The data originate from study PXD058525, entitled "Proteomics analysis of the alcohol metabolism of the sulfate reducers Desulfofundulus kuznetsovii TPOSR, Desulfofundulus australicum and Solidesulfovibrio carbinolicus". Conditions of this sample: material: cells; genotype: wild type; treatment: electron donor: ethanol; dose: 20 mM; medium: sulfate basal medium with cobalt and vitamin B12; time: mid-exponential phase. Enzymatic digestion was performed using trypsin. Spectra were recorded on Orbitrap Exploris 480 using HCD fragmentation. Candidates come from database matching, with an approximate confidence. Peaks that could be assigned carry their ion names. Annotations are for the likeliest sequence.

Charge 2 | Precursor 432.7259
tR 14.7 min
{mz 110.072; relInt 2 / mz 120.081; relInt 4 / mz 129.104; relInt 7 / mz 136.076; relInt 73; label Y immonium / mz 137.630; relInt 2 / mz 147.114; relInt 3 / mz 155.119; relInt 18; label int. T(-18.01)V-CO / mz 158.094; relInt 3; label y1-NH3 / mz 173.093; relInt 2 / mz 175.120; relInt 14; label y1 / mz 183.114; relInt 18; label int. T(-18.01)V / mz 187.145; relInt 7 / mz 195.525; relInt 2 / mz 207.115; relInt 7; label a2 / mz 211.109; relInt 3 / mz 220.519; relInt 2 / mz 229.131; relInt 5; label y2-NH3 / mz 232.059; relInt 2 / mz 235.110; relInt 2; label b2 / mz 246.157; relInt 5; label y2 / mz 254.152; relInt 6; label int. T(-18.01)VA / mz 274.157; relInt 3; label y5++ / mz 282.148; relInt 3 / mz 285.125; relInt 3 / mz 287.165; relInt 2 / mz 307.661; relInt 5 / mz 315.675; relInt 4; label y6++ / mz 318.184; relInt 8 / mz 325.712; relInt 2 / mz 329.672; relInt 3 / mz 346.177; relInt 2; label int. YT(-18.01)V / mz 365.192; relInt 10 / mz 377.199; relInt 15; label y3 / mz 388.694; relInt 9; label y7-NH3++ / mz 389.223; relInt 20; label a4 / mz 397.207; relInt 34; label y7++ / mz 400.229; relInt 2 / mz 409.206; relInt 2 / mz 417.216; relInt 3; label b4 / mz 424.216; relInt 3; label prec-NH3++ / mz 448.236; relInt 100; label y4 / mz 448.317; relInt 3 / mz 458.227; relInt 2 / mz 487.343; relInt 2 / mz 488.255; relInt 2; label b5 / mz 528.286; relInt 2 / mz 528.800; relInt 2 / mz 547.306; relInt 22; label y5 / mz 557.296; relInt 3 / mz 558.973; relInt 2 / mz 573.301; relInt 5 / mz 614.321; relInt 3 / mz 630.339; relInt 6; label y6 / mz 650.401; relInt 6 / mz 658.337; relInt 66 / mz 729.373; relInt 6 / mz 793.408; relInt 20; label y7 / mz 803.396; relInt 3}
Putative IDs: {"AYT(-18.01)VAMAR": "fairly confident, 90%"}
Theoretical neutral mass: 863.4324 Da | Share of listed intensity explained: 69% | Protein match: Peptidyl-prolyl cis-trans isomerase (C3Y92_08645, A0A4P6I0N0) | Protein positions: 117-124 | Order not shown by the fragments: none